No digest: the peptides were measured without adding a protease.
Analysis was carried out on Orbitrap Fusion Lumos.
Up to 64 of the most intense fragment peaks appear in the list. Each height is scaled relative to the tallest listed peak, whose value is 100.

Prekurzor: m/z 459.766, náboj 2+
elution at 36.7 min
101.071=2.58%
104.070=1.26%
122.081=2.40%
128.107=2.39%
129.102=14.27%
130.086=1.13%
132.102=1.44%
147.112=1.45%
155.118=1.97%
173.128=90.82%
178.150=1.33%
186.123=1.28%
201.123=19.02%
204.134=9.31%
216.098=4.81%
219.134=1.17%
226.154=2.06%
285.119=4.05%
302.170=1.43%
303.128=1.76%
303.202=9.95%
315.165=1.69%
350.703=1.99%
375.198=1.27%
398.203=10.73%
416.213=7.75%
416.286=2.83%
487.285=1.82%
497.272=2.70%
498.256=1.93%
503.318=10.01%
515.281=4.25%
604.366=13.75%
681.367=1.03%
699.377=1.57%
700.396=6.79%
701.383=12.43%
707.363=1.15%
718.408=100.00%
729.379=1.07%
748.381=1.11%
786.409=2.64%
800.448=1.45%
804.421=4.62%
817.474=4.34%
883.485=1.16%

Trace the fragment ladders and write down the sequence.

The 2+ precursor ion, m/z 459.766, has neutral mass 917.517 Da.

Starting from water plus a proton (19.018), the y series reads from the C-terminus:
y1 147.112: +128.094 = K
y2 204.134: +57.022 = G
y3 303.202: +99.068 = V
y4 416.286: +113.084 = L/I
y5 503.318: +87.032 = S
y6 604.366: +101.048 = T
y7 718.408: +114.042 = N
y8 817.474: +99.066 = V
Whole peptide (MH+) minus the last y ion: 101.05 = T

b series, reading in from the N-terminus, initial value a proton (1.007):
b2 201.123: +200.116 = a gap that may be L/I + S, or T + V (this step gives no order)
b3 315.165: +114.042 = N
b4 416.213: +101.048 = T

Peptide matched to the spectrum: TVNTSLVGK, computed mass 917.518 Da. Caveat: nothing in these steps tells L from I.

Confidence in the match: 0.99
Annotated peaks: 718.408 = y7 | 173.128 = a2 | 201.123 = b2 | 129.102 = y1-H2O | 604.366 = y6 | 701.383 = y7-NH3 | 398.203 = b4-H2O | 503.318 = y5 | 303.202 = y3 | 204.134 = y2 | 416.213 = b4 | 700.396 = y7-H2O | 216.098 = int. NT | 817.474 = y8 | 285.119 = int. NTS-H2O | 416.286 = y4 | 350.703 = y7-H2O²⁺ | 303.128 = int. NTS | 315.165 = b3 | 800.448 = y8-NH3 | 147.112 = y1 | 302.170 = int. TSL | 186.123 = y2-H2O | 130.086 = y1-NH3